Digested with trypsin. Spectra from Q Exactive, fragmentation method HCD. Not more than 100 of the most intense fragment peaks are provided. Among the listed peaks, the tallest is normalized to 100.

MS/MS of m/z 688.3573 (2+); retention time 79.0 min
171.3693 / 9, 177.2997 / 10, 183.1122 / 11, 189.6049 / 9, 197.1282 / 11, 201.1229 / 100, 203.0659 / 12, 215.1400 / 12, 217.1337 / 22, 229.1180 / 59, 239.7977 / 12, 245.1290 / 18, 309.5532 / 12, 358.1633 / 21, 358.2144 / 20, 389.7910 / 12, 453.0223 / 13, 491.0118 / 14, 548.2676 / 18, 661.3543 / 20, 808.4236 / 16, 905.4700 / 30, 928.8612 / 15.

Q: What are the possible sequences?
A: DLELPFLSDQAK (confident)

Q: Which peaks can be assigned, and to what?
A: 201.12 = a2 | 229.12 = b2 | 905.47 = y8 | 217.13 = int. PF-CO | 358.16 = b3 | 358.21 = int. LPF | 661.35 = y6 | 548.27 = y5 | 245.13 = int. PF | 808.42 = y7 | 203.07 = int. SD

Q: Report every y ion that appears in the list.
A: y5, y6, y7 and y8.

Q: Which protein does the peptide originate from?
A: glutaminase (MMYC01_203933, A0A175WC09), residues 149 to 160 (not unique: other genes encoding it, 1).

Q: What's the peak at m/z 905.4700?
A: The identity of the m/z 905.4700 peak is y8: the last 8 residues (PFLSDQAK), charge 1+.